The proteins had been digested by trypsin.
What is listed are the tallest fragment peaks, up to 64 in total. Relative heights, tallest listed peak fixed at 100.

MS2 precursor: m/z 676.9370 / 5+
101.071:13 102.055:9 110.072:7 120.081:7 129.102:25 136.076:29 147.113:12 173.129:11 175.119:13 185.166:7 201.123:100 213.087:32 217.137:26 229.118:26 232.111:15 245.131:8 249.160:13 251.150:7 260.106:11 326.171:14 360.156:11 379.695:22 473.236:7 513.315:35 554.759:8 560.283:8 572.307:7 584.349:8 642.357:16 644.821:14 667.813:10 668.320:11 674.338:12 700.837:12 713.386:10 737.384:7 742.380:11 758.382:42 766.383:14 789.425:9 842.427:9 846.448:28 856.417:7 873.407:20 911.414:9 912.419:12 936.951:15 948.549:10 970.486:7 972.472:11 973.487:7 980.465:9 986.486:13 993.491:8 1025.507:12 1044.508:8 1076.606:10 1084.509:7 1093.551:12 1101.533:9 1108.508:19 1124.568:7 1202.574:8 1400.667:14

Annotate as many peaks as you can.
y1+ +K at 147.113, y4+ +HFE at 560.283, y6+ +PT at 758.382, y6++ at 379.695, y7+ +D at 873.407, y8+ +V at 972.472, y9+ +E at 1101.533, y10+ +T at 1202.574, y12+ +PT at 1400.667, y12++ at 700.837, y16++ at 936.951, y17++ +V at 986.486, y20+++ +PDI at 766.383, b2+ +DI at 229.118, b5+ +NKL at 584.349, b6+ +E at 713.386, b7+ +E at 842.427, b8+ +Q at 970.486, y1-H2O+ at 129.102, a2+ at 201.123, PD internal at 213.087, PDI internal at 326.171, SEKQ internal at 473.236, immonium Q at 101.071, immonium E at 102.055, immonium H at 110.072, immonium F at 120.081

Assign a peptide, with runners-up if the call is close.
DINKLEEQNPDIVSEKQPTTEVDPTHFEK, confident

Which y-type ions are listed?
y1, y4, y6, y7, y8, y9, y10, y12, y16, y17 and y20.

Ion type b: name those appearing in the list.
b2, b5, b6, b7 and b8.

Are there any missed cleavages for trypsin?
The number of missed sites is 2: after K4 and K16.

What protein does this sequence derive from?
Tyrosine-protein kinase JAK1 (Jak1, P52332), residues 843 to 871.